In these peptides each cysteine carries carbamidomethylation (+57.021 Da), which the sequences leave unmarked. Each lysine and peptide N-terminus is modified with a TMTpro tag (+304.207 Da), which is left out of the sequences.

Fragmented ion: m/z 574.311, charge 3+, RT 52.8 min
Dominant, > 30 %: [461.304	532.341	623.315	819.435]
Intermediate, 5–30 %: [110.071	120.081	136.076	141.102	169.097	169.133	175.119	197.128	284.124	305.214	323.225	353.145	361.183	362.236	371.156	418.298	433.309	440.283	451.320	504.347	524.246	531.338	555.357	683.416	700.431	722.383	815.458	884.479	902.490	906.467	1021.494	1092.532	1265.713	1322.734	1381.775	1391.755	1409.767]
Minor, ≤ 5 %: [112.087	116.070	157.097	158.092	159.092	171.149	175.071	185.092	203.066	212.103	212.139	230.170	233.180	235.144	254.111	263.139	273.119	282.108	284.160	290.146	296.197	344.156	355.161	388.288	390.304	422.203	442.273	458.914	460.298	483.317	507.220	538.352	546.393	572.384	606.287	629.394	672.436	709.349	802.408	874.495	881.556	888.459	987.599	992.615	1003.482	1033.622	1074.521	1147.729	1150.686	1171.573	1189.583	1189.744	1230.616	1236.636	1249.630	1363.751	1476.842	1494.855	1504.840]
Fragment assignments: 175.119 [y(1) +R]; 290.146 [y(2) +D]; 361.183 [y(3) +A]; 524.246 [y(4) +Y]; 623.315 [y(5) +V]; 722.383 [y(6) +V]; 819.435 [y(7) +P]; 906.467 [y(8) +S]; 1021.494 [y(9) +D]; 1092.532 [y(10) +A]; 1189.583 [y(11) +P]; 362.236 [b(1) +G]; 461.304 [b(2) +V]; 532.341 [b(3) +A]; 629.394 [b(4) +P]; 700.431 [b(5) +A]; 815.458 [b(6) +D]; 902.490 [b(7) +S]; 158.092 [y(1)-NH3]; 273.119 [y(2)-NH3]; 344.156 [y(3)-NH3]; 507.220 [y(4)-NH3]; 254.111 [y(4)-NH3(2+)]; 606.287 [y(5)-NH3]; 802.408 [y(7)-NH3]; 888.459 [y(8)-H2O]; 1003.482 [y(9)-H2O]; 1074.521 [y(10)-H2O]; 1171.573 [y(11)-H2O]; 884.479 [b(7)-H2O]; 433.309 [a(2)]; 504.347 [a(3)]; 672.436 [a(5)]; 874.495 [a(7)]; 141.102 [int. AP-CO]; 157.097 [int. SP-CO]; 169.097 [int. AP]; 169.133 [int. PV-CO]; 175.071 [int. DS-CO]; 185.092 [int. SP]; 197.128 [int. PV]; 203.066 [int. DS]; 235.144 [int. VY-CO]; 263.139 [int. VY]; 284.124 [int. PAD]; 284.160 [int. SPV]; 296.197 [int. PVV]; 355.161 [int. APAD]; 371.156 [int. PADS]; 112.087 [Imm-R-NH3]; 136.076 [Imm-Y]; 305.214 [intact tag]
Interpretation: GVAPADSPVVYADR
Estimated confidence: almost certain
Modified residues: only the fixed ones
Elemental formula: C70[13C]7H122N18[15N]2O24
Intensity explained: 73%
Cleavages seen: 13 of 13
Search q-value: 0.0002
Precursor neutral mass: 1719.911 Da
Residues whose order the peaks leave open: none

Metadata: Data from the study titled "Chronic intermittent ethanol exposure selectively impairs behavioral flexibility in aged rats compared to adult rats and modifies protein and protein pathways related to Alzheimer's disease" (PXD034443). Origin (species): Rattus norvegicus. Conditions of this sample: material: hippocampus; time: young adult (8 weeks old at start); tmt mix: ethanol gavage and water gavage rats; fraction: 17. The proteins had been digested by trypsin. Acquisition instrument: Q Exactive HF.